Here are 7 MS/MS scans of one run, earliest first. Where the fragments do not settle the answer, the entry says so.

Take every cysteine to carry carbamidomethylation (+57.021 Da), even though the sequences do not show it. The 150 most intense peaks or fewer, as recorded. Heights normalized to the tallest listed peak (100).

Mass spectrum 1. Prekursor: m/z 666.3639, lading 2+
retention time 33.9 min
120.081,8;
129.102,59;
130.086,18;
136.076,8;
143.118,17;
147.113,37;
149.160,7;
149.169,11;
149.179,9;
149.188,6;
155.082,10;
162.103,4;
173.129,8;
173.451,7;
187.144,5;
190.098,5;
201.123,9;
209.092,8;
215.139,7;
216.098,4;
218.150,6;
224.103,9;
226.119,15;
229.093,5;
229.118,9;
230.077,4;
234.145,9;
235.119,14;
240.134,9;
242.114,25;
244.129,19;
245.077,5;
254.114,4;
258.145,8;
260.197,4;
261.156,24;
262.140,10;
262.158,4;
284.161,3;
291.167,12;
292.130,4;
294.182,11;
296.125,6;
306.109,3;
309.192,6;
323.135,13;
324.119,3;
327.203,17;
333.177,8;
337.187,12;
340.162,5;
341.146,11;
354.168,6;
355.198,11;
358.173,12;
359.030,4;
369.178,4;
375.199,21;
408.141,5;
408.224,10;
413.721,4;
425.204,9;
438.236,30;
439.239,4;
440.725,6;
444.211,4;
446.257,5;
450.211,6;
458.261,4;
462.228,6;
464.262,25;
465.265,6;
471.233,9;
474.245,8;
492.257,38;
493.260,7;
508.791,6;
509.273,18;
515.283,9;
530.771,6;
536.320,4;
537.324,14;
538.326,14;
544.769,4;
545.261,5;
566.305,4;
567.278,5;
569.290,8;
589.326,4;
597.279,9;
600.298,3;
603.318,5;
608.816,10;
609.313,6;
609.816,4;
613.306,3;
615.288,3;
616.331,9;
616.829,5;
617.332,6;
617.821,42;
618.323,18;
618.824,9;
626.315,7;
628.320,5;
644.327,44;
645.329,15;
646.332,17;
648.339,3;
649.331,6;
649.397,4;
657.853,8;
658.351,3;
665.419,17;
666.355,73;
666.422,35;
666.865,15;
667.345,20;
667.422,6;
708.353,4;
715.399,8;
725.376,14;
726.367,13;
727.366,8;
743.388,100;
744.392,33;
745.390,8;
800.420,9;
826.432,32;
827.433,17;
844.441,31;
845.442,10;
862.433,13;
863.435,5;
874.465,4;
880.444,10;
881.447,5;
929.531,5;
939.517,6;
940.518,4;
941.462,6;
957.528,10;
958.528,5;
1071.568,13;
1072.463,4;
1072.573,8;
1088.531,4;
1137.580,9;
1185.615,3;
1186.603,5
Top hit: no reliable match

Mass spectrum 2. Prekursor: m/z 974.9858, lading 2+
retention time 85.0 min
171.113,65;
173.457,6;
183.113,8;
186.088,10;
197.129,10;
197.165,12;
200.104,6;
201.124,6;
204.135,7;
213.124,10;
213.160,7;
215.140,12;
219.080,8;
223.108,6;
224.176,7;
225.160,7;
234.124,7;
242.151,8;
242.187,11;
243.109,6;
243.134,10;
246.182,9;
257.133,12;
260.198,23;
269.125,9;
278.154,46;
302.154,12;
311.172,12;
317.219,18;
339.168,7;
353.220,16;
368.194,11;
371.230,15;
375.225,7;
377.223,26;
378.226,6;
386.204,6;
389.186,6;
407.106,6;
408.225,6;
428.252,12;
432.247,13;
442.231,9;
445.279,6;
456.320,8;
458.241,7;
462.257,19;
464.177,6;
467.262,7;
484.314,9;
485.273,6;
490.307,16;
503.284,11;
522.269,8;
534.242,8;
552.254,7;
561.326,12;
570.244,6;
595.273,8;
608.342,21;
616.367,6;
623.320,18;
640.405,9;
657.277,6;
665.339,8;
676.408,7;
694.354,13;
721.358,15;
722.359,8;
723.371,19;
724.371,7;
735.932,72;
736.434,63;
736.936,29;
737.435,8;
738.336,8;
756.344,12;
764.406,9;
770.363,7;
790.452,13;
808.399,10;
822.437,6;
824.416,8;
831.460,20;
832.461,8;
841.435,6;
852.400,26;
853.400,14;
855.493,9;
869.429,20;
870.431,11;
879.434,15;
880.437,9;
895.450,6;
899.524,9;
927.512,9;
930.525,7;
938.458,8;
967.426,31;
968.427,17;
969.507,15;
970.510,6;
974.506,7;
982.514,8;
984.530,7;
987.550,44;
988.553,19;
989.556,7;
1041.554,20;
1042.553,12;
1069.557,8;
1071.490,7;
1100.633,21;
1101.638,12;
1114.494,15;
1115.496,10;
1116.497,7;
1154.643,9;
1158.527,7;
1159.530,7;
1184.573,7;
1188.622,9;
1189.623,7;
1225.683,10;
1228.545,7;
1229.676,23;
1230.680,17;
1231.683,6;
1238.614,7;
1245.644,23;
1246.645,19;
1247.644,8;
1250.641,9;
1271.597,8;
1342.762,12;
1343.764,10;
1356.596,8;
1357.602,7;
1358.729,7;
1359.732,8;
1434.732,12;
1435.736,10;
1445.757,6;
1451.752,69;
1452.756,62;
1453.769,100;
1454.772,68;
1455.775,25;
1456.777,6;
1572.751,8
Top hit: VAMSN[+0.9840]SLGFGGHNSVIVMK
Confidence: very high
Could also be: none
Matched intensity: 18%
Explained peaks:
m/z 171.113: b2
m/z 278.154: y2
m/z 377.223: y3
m/z 1245.644: y12
m/z 1041.554: y10
m/z 1246.645: y12 M+1
m/z 623.320: y12 2+
m/z 490.307: y4
m/z 790.452: y7
m/z 1042.553: y10 M+1
m/z 302.154: b3
m/z 927.512: y8
m/z 1188.622: y11
m/z 1247.644: y12 M+2
m/z 824.416: y16 2+
m/z 1572.751: b16
m/z 1359.732: y13 M+1
m/z 1159.530: b12
m/z 1189.623: y11 M+1
m/z 676.408: y6
m/z 1358.729: y13
m/z 984.530: y9
m/z 389.186: b4
m/z 378.226: y3 M+1
m/z 1445.757: y14

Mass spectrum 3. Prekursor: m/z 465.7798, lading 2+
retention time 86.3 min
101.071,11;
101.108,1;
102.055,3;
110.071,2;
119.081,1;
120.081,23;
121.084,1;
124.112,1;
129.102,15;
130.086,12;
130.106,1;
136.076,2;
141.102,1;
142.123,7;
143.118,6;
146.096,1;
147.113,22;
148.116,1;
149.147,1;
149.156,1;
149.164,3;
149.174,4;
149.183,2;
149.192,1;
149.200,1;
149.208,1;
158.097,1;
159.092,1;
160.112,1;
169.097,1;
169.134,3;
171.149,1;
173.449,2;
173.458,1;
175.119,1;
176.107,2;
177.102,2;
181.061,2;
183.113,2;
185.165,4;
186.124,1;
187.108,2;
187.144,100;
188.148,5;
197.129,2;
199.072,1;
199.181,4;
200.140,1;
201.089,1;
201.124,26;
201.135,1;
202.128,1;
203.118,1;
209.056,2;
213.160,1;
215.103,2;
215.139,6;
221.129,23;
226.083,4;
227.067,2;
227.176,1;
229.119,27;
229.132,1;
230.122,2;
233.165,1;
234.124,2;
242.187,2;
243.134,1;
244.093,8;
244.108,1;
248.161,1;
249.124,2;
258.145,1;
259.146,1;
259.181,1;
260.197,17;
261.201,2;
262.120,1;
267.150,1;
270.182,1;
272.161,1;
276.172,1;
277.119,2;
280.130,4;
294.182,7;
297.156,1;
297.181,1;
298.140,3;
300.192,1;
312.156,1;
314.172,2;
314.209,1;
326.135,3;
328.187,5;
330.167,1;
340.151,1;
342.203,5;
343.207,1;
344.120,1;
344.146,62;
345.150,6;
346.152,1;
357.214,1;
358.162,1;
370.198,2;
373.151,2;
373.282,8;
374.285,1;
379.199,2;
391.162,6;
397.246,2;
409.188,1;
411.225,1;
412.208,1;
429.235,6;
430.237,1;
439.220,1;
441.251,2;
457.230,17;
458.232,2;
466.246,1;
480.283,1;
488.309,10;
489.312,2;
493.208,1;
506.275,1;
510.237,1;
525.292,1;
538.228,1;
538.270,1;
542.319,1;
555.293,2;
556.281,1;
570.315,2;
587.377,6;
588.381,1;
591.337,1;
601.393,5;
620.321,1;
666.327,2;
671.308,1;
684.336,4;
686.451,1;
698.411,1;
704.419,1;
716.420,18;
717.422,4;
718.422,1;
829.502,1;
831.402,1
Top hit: TIDIDLIK
Confidence: very high
Could also be: none
Matched intensity: 52%
Explained peaks:
m/z 187.144: a2
m/z 344.146: DID internal
m/z 147.113: y1
m/z 716.420: y6
m/z 260.197: y2
m/z 457.230: IDID internal
m/z 129.102: y1-H2O
m/z 130.086: y1-NH3
m/z 488.309: y4
m/z 373.282: y3
m/z 345.150: DID internal M+1
m/z 215.139: b2
m/z 188.148: a2 M+1
m/z 342.203: IDI internal
m/z 601.393: y5
m/z 717.422: y6 M+1
m/z 242.187: y2-H2O
m/z 458.232: IDID internal M+1
m/z 489.312: y4 M+1
m/z 261.201: y2 M+1
m/z 197.129: b2-H2O
m/z 330.167: b3
m/z 312.156: b3-H2O
m/z 829.502: y7
m/z 718.422: y6 M+2
m/z 343.207: IDI internal M+1
m/z 148.116: y1 M+1
m/z 101.108: immonium K
m/z 130.106: y1-H2O M+1
m/z 374.285: y3 M+1
m/z 698.411: y6-H2O
m/z 346.152: DID internal M+2

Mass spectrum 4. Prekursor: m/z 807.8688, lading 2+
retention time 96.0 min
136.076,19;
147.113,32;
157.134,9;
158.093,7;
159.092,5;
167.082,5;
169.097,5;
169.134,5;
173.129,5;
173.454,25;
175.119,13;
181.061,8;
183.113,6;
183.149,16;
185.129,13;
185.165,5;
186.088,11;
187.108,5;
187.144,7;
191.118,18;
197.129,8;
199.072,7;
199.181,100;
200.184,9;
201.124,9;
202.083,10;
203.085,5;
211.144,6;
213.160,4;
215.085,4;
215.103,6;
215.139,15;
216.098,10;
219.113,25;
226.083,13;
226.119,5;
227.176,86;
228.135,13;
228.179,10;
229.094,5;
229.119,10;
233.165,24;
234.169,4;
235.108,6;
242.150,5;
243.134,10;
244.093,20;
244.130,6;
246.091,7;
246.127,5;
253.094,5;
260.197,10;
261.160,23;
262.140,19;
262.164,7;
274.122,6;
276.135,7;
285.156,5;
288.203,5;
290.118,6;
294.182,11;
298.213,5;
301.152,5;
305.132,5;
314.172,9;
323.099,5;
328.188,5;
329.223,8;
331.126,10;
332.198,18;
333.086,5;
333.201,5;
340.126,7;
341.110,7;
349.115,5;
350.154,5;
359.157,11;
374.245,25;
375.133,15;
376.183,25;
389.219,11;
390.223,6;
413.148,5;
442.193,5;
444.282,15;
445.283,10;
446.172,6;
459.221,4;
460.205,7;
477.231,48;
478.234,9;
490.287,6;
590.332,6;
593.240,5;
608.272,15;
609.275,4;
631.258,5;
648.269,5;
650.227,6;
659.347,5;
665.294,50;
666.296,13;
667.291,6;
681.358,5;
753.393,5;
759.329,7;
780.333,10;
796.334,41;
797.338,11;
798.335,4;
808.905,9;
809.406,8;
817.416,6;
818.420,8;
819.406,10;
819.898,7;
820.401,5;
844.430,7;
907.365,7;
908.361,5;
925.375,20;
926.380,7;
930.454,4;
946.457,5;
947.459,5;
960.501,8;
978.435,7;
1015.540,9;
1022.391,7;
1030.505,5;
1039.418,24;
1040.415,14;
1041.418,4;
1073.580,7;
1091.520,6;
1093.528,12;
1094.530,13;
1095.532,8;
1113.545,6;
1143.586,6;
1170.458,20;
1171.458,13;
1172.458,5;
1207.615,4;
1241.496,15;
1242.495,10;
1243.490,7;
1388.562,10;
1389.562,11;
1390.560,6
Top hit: ILFAMNEMGMTNDK
Confidence: very high
Could also be: none
Matched intensity: 58%
Explained peaks:
m/z 199.181: a2
m/z 227.176: b2
m/z 665.294: y6
m/z 477.231: y4
m/z 796.334: y7
m/z 147.113: y1
m/z 376.183: y3
m/z 219.113: FA internal
m/z 374.245: b3
m/z 233.165: LF-CO internal
m/z 1039.418: y9
m/z 261.160: LF internal
m/z 1170.458: y10
m/z 244.093: NE internal
m/z 925.375: y8
m/z 262.140: y2
m/z 191.118: FA-CO internal
m/z 332.198: LFA internal
m/z 1241.496: y11
m/z 608.272: y5
m/z 375.133: MNE internal
m/z 1040.415: y9 M+1
m/z 666.296: y6 M+1
m/z 1171.458: y10 M+1
m/z 226.083: NE-H2O internal
m/z 1389.562: y12 M+1
m/z 359.157: y3-NH3
m/z 797.338: y7 M+1
m/z 228.179: b2 M+1
m/z 331.126: TND internal
m/z 216.098: TN internal
m/z 1388.562: y12
m/z 1242.495: y11 M+1
m/z 819.406: b7
m/z 200.184: a2 M+1
m/z 478.234: y4 M+1
m/z 460.205: y4-NH3
m/z 926.380: y8 M+1
m/z 1243.490: y11 M+2
m/z 246.091: MN internal
m/z 1022.391: y9-NH3
m/z 262.164: LF internal M+1
m/z 907.365: y8-H2O
m/z 290.118: GMT internal
m/z 1390.560: y12 M+2
m/z 446.172: AMNE internal
m/z 244.130: y2-H2O
m/z 908.361: y8-H2O M+1
m/z 333.201: LFA internal M+1
m/z 648.269: y6-NH3
m/z 350.154: FAM internal
m/z 1172.458: y10 M+2
m/z 203.085: AM internal
m/z 459.221: y4-H2O
m/z 234.169: LF-CO internal M+1
m/z 609.275: y5 M+1
m/z 798.335: y7 M+2
m/z 1041.418: y9 M+2

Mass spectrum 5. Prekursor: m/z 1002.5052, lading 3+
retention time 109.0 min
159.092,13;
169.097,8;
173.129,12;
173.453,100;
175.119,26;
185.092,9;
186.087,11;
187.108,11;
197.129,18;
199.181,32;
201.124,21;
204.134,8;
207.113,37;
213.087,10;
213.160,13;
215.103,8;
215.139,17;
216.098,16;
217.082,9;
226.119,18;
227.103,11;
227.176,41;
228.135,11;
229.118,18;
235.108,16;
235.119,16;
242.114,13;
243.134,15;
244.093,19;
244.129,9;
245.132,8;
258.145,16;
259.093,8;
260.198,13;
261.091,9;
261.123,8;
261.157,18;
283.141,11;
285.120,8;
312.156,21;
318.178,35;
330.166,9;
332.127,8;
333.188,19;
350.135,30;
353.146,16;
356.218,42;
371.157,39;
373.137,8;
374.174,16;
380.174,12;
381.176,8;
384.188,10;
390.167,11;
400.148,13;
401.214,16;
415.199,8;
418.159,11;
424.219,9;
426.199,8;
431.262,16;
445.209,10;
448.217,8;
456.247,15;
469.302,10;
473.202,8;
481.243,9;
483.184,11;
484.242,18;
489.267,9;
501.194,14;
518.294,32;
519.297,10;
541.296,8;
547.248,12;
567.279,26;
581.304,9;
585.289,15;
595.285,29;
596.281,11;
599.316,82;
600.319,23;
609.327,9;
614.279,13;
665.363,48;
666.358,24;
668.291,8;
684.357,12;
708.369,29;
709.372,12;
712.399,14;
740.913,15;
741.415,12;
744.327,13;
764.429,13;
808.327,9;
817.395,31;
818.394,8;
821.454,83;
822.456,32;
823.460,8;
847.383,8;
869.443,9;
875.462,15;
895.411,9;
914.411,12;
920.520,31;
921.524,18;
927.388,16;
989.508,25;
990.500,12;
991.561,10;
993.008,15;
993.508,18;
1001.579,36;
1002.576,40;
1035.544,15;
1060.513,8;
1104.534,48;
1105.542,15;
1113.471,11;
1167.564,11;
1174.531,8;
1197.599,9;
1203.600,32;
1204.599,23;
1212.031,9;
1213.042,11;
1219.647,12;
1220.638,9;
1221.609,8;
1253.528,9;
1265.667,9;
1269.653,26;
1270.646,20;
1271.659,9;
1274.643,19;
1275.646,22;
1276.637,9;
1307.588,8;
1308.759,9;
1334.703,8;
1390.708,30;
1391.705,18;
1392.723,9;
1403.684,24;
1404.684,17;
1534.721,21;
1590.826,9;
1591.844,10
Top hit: DSNTTLDLAPGSEITVGNNNAVGVFSLGNK selected as M+1
Confidence: high
Could also be: none
Matched intensity: 26%
Explained peaks:
m/z 821.454: y8
m/z 665.363: y6
m/z 371.157: PGSE internal
m/z 318.178: y3
m/z 518.294: y5
m/z 822.456: y8 M+1
m/z 920.520: y9
m/z 1390.708: y14
m/z 312.156: TLD-H2O internal
m/z 333.188: y6 2+
m/z 484.242: PGSEI internal
m/z 261.157: y2
m/z 1391.705: y14 M+1
m/z 226.119: APG internal
m/z 921.524: y9 M+1
m/z 431.262: y4
m/z 258.145: TVG internal
m/z 585.289: PGSEIT internal
m/z 501.194: b5-H2O
m/z 242.114: PGS internal
m/z 764.429: y7
m/z 614.279: b6-H2O
m/z 400.148: b4-H2O
m/z 914.411: b9-NH3
m/z 1219.647: y12
m/z 418.159: b4
m/z 228.135: AVG internal
m/z 991.561: y10
m/z 519.297: y5 M+1
m/z 330.166: TLD internal
m/z 244.129: y2-NH3
m/z 1590.826: y16
m/z 823.460: y8 M+2

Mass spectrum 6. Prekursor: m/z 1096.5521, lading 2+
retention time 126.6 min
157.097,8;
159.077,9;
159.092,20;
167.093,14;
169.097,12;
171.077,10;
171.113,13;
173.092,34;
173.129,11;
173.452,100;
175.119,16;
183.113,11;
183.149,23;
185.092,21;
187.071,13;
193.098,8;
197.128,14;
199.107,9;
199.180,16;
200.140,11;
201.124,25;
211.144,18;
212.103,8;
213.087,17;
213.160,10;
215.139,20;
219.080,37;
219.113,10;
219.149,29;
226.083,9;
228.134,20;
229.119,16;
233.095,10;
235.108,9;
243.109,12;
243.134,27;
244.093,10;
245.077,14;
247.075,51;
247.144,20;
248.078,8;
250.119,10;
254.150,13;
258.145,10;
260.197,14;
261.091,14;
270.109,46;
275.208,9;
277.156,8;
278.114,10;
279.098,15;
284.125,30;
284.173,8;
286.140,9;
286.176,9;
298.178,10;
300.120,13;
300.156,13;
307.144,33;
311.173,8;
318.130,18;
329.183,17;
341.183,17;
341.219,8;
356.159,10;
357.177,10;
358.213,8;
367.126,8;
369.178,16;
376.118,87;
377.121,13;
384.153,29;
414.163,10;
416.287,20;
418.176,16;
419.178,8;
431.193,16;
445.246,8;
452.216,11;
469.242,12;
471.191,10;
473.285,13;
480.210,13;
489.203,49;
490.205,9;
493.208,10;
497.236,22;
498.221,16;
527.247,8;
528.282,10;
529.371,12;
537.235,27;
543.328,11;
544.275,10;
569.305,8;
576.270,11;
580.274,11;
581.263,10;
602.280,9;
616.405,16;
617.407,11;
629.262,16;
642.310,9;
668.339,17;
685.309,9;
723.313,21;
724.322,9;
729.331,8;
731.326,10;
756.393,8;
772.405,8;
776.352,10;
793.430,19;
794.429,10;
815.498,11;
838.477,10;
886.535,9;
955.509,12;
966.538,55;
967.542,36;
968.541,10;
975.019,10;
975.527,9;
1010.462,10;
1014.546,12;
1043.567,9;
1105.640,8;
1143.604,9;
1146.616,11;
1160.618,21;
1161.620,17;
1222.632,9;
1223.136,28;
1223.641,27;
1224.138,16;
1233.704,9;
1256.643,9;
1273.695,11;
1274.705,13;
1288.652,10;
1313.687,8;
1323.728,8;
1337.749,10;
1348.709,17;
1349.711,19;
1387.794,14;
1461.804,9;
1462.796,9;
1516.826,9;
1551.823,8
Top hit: DMELIELNEAFAAESLGVIK
Confidence: high
Could also be: none
Matched intensity: 18%
Explained peaks:
m/z 376.118: b3
m/z 247.075: b2
m/z 489.203: b4
m/z 219.080: a2
m/z 416.287: y4
m/z 1349.711: y13 M+1
m/z 1348.709: y13
m/z 616.405: y6
m/z 260.197: y2
m/z 377.121: b3 M+1
m/z 529.371: y5
m/z 617.407: y6 M+1
m/z 731.326: b6
m/z 471.191: b4-H2O
m/z 1462.796: y14 M+1
m/z 602.280: b5
m/z 490.205: b4 M+1
m/z 1461.804: y14
m/z 248.078: b2 M+1

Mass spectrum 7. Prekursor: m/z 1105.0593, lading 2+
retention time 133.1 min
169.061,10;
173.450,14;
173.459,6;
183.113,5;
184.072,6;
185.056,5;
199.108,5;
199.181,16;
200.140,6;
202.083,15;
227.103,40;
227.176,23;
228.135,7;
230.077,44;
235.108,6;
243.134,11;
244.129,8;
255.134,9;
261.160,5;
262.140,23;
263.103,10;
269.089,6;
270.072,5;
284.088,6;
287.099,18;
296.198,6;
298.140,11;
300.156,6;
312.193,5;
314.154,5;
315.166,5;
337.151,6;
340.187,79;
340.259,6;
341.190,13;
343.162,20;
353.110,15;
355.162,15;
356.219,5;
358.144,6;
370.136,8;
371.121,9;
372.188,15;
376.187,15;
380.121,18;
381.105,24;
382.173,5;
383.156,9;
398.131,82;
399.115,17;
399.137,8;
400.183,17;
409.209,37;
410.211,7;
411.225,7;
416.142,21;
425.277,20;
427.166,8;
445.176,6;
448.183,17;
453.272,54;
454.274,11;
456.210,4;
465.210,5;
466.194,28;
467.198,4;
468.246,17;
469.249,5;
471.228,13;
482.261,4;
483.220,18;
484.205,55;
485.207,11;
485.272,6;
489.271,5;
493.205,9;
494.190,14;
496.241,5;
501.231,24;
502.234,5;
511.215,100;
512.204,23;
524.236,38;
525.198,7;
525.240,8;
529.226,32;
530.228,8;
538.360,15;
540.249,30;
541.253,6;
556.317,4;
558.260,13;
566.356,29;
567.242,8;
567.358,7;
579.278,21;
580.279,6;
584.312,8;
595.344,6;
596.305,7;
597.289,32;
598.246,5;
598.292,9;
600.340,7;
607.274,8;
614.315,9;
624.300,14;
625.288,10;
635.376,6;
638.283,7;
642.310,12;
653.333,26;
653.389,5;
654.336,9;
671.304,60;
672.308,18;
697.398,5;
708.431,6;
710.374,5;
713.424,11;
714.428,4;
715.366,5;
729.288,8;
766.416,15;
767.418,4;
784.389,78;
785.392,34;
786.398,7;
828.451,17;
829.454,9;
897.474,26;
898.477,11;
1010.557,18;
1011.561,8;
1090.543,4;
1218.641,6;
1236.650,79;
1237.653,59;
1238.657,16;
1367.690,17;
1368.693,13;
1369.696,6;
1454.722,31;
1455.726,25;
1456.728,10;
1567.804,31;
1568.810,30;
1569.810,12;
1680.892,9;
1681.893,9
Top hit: EGN[+0.9840]NLILSMPELILFDFDK
Confidence: moderate
Could also be: EGNN[+0.9840]LILSMPELILFDFDK - very low
Explained peaks (first sequence):
m/z 511.215: b5-H2O
m/z 398.131: b4-H2O
m/z 340.187: PEL internal
m/z 1236.650: y10
m/z 784.389: y6
m/z 671.304: y5
m/z 1237.653: y10 M+1
m/z 453.272: PELI internal
m/z 230.077: N[+0.9840]N internal
m/z 227.103: PE internal
m/z 524.236: y4
m/z 409.209: y3
m/z 785.392: y6 M+1
m/z 529.226: b5
m/z 1567.804: y13
m/z 1454.722: y12
m/z 1568.810: y13 M+1
m/z 566.356: PELIL internal
m/z 897.474: y7
m/z 1455.726: y12 M+1
m/z 501.231: a5
m/z 227.176: LI internal
m/z 512.204: b5-NH3
m/z 262.140: y2
m/z 416.142: b4
m/z 343.162: N[+0.9840]NL internal
m/z 287.099: GN[+0.9840]N internal
m/z 672.308: y5 M+1
m/z 1010.557: y8
m/z 399.115: b4-NH3
m/z 400.183: GN[+0.9840]NL internal
m/z 1367.690: y11
m/z 199.181: LI-CO internal
m/z 1238.657: y10 M+2
m/z 202.083: N[+0.9840]N-CO internal
m/z 376.187: LFD internal
m/z 624.300: b6-H2O
m/z 341.190: PEL internal M+1
m/z 1368.693: y11 M+1
m/z 471.228: MPEL internal
m/z 642.310: b6
m/z 1569.810: y13 M+2
m/z 898.477: y7 M+1
m/z 454.274: PELI internal M+1
m/z 713.424: PELILF internal
m/z 243.134: EL internal
m/z 1456.728: y12 M+2
m/z 169.061: b2-H2O
m/z 263.103: FD internal
m/z 625.288: b6-NH3
m/z 614.315: a6
m/z 1680.892: y14
m/z 1681.893: y14 M+1
m/z 525.240: y4 M+1
m/z 244.129: y2-H2O
m/z 399.137: b4-H2O M+1
m/z 1011.561: y8 M+1
m/z 530.228: b5 M+1
m/z 786.398: y6 M+2
m/z 228.135: NL internal
m/z 410.211: y3 M+1
m/z 567.358: PELIL internal M+1
m/z 525.198: FDFD internal
m/z 445.176: SMPE internal
m/z 1369.696: y11 M+2
m/z 200.140: NL-CO internal
m/z 284.088: b3-H2O
m/z 235.108: FD-CO internal
m/z 358.144: MPE internal
m/z 340.259: LIL internal
m/z 1218.641: y10-H2O
m/z 261.160: LF internal
m/z 199.108: PE-CO internal
m/z 502.234: a5 M+1
m/z 489.271: ILFD internal
m/z 356.219: ELI internal
m/z 714.428: PELILF internal M+1

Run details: The sample under study is from Fusobacterium nucleatum subsp. nucleatum ATCC 23726. Recorded for this sample: strain: ATCC 23726; material: cells; genome: NZ_CP028109.1. The protease here was trypsin. The peptide ions were fragmented by HCD; the mass spectrometer was Orbitrap Fusion.